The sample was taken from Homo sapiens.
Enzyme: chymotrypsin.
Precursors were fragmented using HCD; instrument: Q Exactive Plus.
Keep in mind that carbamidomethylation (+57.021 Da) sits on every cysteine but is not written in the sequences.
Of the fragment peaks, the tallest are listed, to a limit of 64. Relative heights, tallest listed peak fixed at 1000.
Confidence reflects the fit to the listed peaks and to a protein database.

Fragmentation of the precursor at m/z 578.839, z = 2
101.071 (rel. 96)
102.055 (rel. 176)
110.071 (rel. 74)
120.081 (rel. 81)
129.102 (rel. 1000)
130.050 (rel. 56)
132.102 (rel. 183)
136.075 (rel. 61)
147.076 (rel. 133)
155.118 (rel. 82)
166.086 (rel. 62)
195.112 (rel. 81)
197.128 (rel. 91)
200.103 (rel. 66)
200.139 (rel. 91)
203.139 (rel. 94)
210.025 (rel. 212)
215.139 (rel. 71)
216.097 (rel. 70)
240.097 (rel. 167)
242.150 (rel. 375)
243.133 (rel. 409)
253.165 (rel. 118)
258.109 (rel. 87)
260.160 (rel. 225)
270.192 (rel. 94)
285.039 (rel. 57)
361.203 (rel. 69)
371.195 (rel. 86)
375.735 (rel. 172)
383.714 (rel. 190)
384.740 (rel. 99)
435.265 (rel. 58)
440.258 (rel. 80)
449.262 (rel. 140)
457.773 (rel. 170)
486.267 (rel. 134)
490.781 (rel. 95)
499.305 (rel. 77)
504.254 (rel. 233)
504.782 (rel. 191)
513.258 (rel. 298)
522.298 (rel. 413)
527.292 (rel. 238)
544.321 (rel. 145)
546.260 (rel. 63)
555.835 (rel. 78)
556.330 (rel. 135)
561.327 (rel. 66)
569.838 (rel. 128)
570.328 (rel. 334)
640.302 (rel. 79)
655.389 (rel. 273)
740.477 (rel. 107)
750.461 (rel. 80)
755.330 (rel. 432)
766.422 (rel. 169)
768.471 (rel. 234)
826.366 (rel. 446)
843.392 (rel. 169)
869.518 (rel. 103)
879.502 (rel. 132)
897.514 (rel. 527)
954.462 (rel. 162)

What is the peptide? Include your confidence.
IRQEKLEQL
Match confidence: very strong

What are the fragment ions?
101.07  immonium Q
102.06  immonium E
132.10  y1
242.15  y2-H2O
243.13  y2-NH3
253.17  b2-NH3
260.16  y2
270.19  b2
371.20  y3-H2O
375.74  b6-H2O++
384.74  b6++
440.26  b7-H2O++
449.26  b7++
504.78  b8-NH3++
522.30  y8++
527.29  b4
570.33  p-NH3++
655.39  b5
740.48  a6
750.46  b6-H2O
768.47  b6
869.52  a7
879.50  b7-H2O
897.51  b7